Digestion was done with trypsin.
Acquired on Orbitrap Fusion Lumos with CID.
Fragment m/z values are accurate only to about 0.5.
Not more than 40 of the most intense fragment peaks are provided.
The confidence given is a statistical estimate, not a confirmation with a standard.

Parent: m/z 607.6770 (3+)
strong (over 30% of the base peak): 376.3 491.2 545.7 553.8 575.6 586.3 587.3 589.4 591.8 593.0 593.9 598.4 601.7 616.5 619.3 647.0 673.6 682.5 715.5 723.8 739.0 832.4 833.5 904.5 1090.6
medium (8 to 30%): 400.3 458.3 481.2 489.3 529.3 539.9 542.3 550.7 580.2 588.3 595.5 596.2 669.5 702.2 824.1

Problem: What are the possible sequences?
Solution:
1) [TMT6plex]-RFTQAGSEVSALLGR, high, 99%

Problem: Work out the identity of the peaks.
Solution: y4 at 458.3; y5 +A at 529.3; y6 +S at 616.5; y7 +V at 715.5; b5 at 833.5; b7++ +GS at 489.3; b8++ +E at 553.8; b10++ +VS at 647.0; b11++ +A at 682.5; b12++ +L at 739.0; b14++ +LG at 824.1; parent-H2O+++ at 601.7

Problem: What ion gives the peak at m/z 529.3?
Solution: m/z 529.3 corresponds to y5, i.e. the last 5 residues (ALLGR), charge 1+.